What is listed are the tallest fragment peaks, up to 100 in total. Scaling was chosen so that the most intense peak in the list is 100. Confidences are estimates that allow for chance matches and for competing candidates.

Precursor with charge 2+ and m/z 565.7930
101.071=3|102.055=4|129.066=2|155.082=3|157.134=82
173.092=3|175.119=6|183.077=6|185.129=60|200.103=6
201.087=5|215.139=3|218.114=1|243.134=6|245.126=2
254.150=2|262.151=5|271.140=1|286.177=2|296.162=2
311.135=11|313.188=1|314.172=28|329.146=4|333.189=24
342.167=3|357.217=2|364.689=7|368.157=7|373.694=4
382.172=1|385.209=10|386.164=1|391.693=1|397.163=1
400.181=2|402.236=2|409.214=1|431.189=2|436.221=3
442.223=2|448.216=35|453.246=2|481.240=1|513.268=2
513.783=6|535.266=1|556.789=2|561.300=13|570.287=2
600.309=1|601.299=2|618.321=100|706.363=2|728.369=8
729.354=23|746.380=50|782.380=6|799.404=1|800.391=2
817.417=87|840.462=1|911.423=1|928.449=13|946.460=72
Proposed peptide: ALEAQGIDASR
Probability correct: 0.99
PTMs: none
Theoretical neutral mass: 1129.5728 Da
Precursor error: -1.2 ppm
Intensity explained: 93%
Backbone bonds with an ion: 9 of 10
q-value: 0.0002
Organism: Vibrio cholerae
Matched peaks:
m/z 101.07: imm Q
m/z 102.06: imm E
m/z 157.13: a(2)
m/z 173.09: internal EA-CO
m/z 175.12: y(1)
m/z 183.08: internal EA-H2O
m/z 185.13: b(2)
m/z 200.10: internal AQ
m/z 201.09: internal EA
m/z 215.14: internal LE-CO
m/z 243.13: internal LE
m/z 245.13: y(2)-NH3
m/z 262.15: y(2)
m/z 286.18: a(3)
m/z 296.16: b(3)-H2O
m/z 311.14: internal EAQ-H2O
m/z 314.17: b(3)
m/z 329.15: internal EAQ
m/z 333.19: y(3)
m/z 364.69: y(7)-H2O++
m/z 373.69: y(7)++
m/z 385.21: b(4)
m/z 409.21: y(8)++
m/z 431.19: y(4)-NH3
m/z 448.22: y(4)
m/z 513.27: b(5)
m/z 556.79: precursor-H2O++
m/z 561.30: y(5)
m/z 570.29: b(6)
m/z 600.31: y(6)-H2O
m/z 601.30: y(6)-NH3
m/z 618.32: y(6)
m/z 728.37: y(7)-H2O
m/z 729.35: y(7)-NH3
m/z 746.38: y(7)
m/z 799.40: y(8)-H2O
m/z 800.39: y(8)-NH3
m/z 817.42: y(8)
m/z 928.45: y(9)-H2O
m/z 946.46: y(9)

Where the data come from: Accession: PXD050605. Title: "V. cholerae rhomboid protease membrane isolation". Source species: Vibrio cholerae O1 biovar El Tor str. N16961. Experimental condition: strain: N16961; material: membrane fraction; fraction: gel band 10. Proteins were proteolysed with trypsin. Data acquired on Orbitrap Fusion Lumos.